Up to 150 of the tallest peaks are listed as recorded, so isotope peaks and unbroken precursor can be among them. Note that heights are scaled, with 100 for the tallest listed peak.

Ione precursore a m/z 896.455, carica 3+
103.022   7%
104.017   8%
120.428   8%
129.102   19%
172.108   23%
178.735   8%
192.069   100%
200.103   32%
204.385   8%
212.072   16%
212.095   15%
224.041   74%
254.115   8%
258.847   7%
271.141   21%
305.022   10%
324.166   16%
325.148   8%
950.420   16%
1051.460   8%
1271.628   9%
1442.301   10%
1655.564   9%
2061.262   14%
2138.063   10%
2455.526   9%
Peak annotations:
- y11, 950.420
- y12 +T, 1051.460
- b2 +QA, 200.103
- b3 +A, 271.141
- y1-18, 129.102
- y27-17^2, 1271.628
- b3-17, 254.115
- b4-18, 324.166
- b4-17, 325.148
- a2, 172.108
Top hit: QAAAPLSNIDKITVVDTGGSGESSGANK
Reliability: tentative

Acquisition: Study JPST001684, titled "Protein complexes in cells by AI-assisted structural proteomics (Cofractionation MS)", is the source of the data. Sample source (organism): Bacillus subtilis subsp. subtilis str. 168. The sample: strain: 168. The peptides come from proteins digested with trypsin. Source instrument: Q Exactive.